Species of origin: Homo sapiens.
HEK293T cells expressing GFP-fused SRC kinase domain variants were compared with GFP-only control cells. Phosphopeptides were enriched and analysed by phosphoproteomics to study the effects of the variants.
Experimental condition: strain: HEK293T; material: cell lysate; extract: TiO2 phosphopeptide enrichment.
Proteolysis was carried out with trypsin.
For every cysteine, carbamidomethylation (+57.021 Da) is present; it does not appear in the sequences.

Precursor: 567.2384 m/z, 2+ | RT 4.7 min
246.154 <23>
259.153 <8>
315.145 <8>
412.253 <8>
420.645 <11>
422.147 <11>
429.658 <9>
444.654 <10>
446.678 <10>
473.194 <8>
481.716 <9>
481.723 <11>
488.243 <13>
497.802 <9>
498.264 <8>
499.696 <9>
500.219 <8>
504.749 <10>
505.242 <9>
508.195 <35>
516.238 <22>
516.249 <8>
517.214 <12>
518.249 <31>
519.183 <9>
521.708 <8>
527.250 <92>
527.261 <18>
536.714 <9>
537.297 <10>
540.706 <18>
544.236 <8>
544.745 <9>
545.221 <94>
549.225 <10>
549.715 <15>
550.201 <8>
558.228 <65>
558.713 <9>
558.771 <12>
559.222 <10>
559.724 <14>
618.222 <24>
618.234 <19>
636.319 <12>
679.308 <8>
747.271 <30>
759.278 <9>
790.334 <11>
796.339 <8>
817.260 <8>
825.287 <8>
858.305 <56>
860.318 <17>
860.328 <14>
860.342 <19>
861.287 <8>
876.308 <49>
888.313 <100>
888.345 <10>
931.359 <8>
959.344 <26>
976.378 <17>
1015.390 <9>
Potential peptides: {"TREEY(ph)EAR": "firm, 99%"}
Modifications: phosphorylation on Y5; Error: +6.4 ppm; Matched intensity: 45%
Fragment annotation: 246.154 (y2) | 618.234 (y4) | 747.271 (y5) | 876.308 (y6) | 516.238 (b4) | 759.278 (b5) | 888.313 (b6) | 444.654 (b6(2+)) | 959.344 (b7) | 858.305 (y6-H2O) | 429.658 (y6-H2O(2+)) | 1015.390 (y7-NH3) | 508.195 (y7-NH3(2+)) | 488.243 (a4) | 860.318 (a6) | 518.249 (parent-H3PO4(2+)) | 558.228 (parent-H2O(2+)) | 558.713 (parent-NH3(2+))